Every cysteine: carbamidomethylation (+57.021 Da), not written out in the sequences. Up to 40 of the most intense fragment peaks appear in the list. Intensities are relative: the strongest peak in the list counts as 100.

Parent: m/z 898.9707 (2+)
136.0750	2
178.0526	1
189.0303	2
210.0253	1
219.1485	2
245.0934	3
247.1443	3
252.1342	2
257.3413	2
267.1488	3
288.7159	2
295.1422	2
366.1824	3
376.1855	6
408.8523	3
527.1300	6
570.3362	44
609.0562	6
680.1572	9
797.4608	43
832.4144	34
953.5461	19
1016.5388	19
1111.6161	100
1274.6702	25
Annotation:
mz,ion
136.0750,imm. Y
219.1485,a2
247.1443,b2
376.1855,b3
570.3362,y5
797.4608,y8
953.5461,y10
1111.6161,y12
1274.6702,y13
Sequence: FVEFYGTGVGAVPLANR 90%
Monoisotopic mass: 1795.9257 Da; Error: +0.6 ppm; Bonds covered: 7 of 16; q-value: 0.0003; Protein match: Aconitate hydratase (acnA, A0AAI8ZHU2); Location: 280-296; Neutral mass: 1795.927 Da

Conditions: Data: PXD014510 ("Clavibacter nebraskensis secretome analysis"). Sample origin: Clavibacter nebraskensis NCPPB 2581. Sample conditions: material: bacterial secretome; strain: DOAB232 (weakly aggressive); medium: tomato xylem sap (non-host). The proteins underwent trypsin digestion. Source instrument: Q Exactive.